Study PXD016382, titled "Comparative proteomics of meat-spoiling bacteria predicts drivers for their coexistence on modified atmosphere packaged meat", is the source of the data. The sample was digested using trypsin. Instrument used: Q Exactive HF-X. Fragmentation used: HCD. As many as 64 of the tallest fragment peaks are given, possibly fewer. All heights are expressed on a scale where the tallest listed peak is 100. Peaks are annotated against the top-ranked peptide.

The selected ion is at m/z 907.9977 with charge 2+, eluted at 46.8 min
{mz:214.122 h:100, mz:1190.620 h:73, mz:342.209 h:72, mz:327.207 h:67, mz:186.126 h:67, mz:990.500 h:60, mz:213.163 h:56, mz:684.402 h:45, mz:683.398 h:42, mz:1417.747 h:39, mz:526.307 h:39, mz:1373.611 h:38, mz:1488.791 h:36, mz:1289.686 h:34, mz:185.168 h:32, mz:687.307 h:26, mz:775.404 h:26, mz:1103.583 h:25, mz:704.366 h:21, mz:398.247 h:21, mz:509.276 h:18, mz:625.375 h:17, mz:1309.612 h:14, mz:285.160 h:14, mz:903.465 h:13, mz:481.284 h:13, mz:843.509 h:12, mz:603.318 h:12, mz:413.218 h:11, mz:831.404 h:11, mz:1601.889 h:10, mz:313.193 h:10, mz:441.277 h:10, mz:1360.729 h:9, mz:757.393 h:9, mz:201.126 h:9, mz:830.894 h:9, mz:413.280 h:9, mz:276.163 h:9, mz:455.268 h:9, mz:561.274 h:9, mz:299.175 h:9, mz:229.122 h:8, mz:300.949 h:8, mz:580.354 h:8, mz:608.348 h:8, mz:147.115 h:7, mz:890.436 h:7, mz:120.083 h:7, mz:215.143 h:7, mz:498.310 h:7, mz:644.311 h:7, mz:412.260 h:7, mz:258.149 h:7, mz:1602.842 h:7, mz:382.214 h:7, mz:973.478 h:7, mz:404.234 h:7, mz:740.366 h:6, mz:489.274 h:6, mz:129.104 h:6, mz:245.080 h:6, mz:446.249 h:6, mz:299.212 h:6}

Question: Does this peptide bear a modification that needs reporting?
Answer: Nope.

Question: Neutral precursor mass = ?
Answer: 1813.981 Da, calculated as (m/z − 1.00728) × 2.

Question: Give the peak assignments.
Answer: 129.104 y1-H2O | 147.115 y1 | 185.168 int(VI-CO) | 186.126 a2 | 201.126 int(SI) | 213.163 int(VI) | 214.122 b2 | 229.122 int(VE) | 258.149 y2-H2O | 276.163 y2 | 299.175 int(AGAV) | 299.212 a3 | 313.193 int(IAGA) | 327.207 b3 | 398.247 b4 | 455.268 b5 | 489.274 y4 | 498.310 a6 | 509.276 b6-NH3 | 526.307 b6 | 603.318 y5 | 608.348 b7-NH3 | 625.375 b7 | 704.366 y6 | 757.393 y7-H2O | 775.404 y7 | 903.465 y8 | 973.478 y9-NH3 | 990.500 y9 | 1103.583 y10 | 1190.620 y11 | 1289.686 y12 | 1360.729 y13 | 1417.747 y14 | 1488.791 y15

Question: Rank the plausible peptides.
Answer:
1. NVIAGAVSISQATNNVEK (confidence 99%)

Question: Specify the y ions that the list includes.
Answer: y1, y2, y4, y5, y6, y7, y8, y9, y10, y11, y12, y13, y14 and y15.

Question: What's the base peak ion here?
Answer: The ion b2 accounts for m/z 214.122: the first 2 residues (NV), charge 1+.